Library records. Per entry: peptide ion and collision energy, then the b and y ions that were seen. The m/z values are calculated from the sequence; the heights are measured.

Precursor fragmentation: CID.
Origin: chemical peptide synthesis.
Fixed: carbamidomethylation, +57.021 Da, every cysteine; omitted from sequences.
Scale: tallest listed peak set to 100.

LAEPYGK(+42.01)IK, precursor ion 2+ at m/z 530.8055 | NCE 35
185.128 -> 19 [b2]; 260.197 -> 6 [y2];
314.171 -> 23 [b3]; 325.697 -> 4 [y5^2];
374.224 -> 8 [y6^2]; 438.745 -> 18 [y7^2];
474.263 -> 2 [y8^2]; 487.324 -> 7 [y4];
574.287 -> 2 [b5]; 650.387 -> 4 [y5];
747.440 -> 100 [y6]; 801.414 -> 1 [b7];
876.483 -> 23 [y7]; 914.498 -> 4 [b8];
947.520 -> 4 [y8]

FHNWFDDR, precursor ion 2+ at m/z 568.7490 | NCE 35
175.119 -> 7 [y1]; 285.135 -> 60 [b2];
290.146 -> 46 [y2]; 399.178 -> 14 [b3];
405.173 -> 4 [y3]; 495.215 -> 36 [y7^2];
552.241 -> 18 [y4]; 585.257 -> 5 [b4];
732.325 -> 3 [b5]; 738.321 -> 27 [y5];
847.352 -> 46 [b6]; 852.363 -> 100 [y6];
962.379 -> 6 [b7]

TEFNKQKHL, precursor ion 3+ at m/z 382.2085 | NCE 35
132.102 -> 2 [y1]; 231.098 -> 18 [b2];
269.161 -> 5 [y2]; 327.208 -> 1 [y5^2];
438.732 -> 1 [b7^2]; 457.764 -> 100 [y7^2];
507.262 -> 11 [b8^2]; 522.285 -> 18 [y8^2];
525.314 -> 1 [y4]; 876.457 -> 1 [b7]

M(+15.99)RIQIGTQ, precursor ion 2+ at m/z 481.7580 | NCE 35
147.076 -> 29 [y1]; 248.124 -> 14 [y2];
304.144 -> 7 [b2]; 305.146 -> 43 [y3];
408.723 -> 21 [b7^2]; 417.228 -> 21 [b3];
418.230 -> 50 [y4]; 545.286 -> 57 [b4];
546.288 -> 29 [y5]; 658.370 -> 100 [b5];
659.372 -> 43 [y6]; 715.392 -> 29 [b6];
816.440 -> 71 [b7]

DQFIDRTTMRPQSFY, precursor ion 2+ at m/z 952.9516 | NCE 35
391.161 -> 2 [b3]; 619.272 -> 1 [b5];
632.809 -> 3 [b10^2]; 641.293 -> 6 [y5];
643.819 -> 53 [y10^2]; 701.333 -> 4 [y11^2];
745.364 -> 2 [b12^2]; 757.875 -> 2 [y12^2];
775.373 -> 3 [b6]; 788.880 -> 2 [b13^2];
797.394 -> 5 [y6]; 831.409 -> 4 [y13^2];
862.415 -> 8 [b14^2]; 876.421 -> 1 [b7];
895.438 -> 100 [y14^2]; 928.435 -> 3 [y7];
1029.482 -> 4 [y8]; 1108.509 -> 3 [b9];
1130.530 -> 6 [y9]; 1264.610 -> 3 [b10]

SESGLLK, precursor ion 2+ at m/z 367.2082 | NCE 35
147.113 -> 4 [y1]; 217.082 -> 42 [b2];
260.197 -> 3 [y2]; 304.114 -> 2 [b3];
323.692 -> 2 [y6^2]; 361.135 -> 4 [b4];
430.302 -> 5 [y4]; 474.219 -> 3 [b5];
517.334 -> 100 [y5]; 587.304 -> 3 [b6];
646.377 -> 2 [y6]

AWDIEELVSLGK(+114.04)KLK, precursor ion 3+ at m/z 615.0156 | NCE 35
258.124 -> 7 [b2]; 373.151 -> 3 [b3];
679.406 -> 10 [y11^2]; 735.948 -> 15 [y12^2];
793.462 -> 100 [y13^2]; 886.501 -> 3 [y14^2];
887.567 -> 1 [y7]

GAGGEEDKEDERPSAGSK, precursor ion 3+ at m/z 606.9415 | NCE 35
351.698 -> 7 [y7^2]; 372.662 -> 1 [b8^2];
416.220 -> 100 [y8^2]; 473.733 -> 4 [y9^2];
538.254 -> 3 [y10^2]; 546.288 -> 6 [y6];
616.221 -> 2 [b7]; 637.268 -> 2 [b12^2];
659.815 -> 5 [y12^2]; 685.795 -> 3 [b13^2];
724.337 -> 8 [y13^2]; 788.858 -> 4 [y14^2];
793.340 -> 1 [b16^2]; 817.369 -> 5 [y15^2];
831.432 -> 2 [y8]; 836.856 -> 12 [b17^2];
845.879 -> 27 [y16^2]; 873.358 -> 2 [b9];
988.385 -> 34 [b10]

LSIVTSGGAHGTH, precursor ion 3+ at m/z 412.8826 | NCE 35
156.077 -> 2 [y1]; 201.123 -> 17 [b2];
314.207 -> 7 [b3]; 318.646 -> 12 [y7^2];
362.162 -> 15 [y8^2]; 451.205 -> 2 [y4];
462.220 -> 61 [y10^2]; 518.762 -> 100 [y11^2];
562.278 -> 30 [y12^2]; 579.263 -> 2 [y6];
636.285 -> 6 [y7]; 723.317 -> 2 [y8];
824.365 -> 2 [y9]

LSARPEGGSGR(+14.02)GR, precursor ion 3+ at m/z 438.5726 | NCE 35
175.119 -> 3 [y1]; 201.123 -> 6 [b2];
201.632 -> 2 [y3^2]; 214.634 -> 1 [b4^2];
230.143 -> 2 [y4^2]; 232.140 -> 4 [y2];
273.659 -> 3 [y5^2]; 302.170 -> 3 [y6^2];
327.682 -> 1 [b6^2]; 330.680 -> 100 [y7^2];
356.193 -> 1 [b7^2]; 384.704 -> 6 [b8^2];
395.202 -> 10 [y8^2]; 402.257 -> 2 [y3];
428.262 -> 29 [b4]; 443.728 -> 15 [y9^2];
456.730 -> 3 [b10^2]; 521.779 -> 3 [y10^2];
525.314 -> 1 [b5]; 541.789 -> 5 [b11^2];
557.297 -> 9 [y11^2]; 570.299 -> 17 [b12^2];
600.813 -> 14 [y12^2]; 654.357 -> 30 [b6];
660.354 -> 2 [y7]; 768.400 -> 2 [b8];
855.432 -> 1 [b9]

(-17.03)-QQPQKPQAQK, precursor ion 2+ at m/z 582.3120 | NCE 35
240.098 -> 4 [b2]; 275.171 -> 1 [y2];
337.151 -> 6 [b3]; 346.208 -> 5 [y3];
445.230 -> 9 [b8^2]; 462.767 -> 100 [y8^2];
465.209 -> 2 [b4]; 474.267 -> 1 [y4];
571.320 -> 60 [y5]; 690.357 -> 1 [b6];
699.415 -> 22 [y6]; 818.416 -> 2 [b7];
827.473 -> 2 [y7]; 889.453 -> 3 [b8];
924.526 -> 8 [y8]; 1017.511 -> 4 [b9]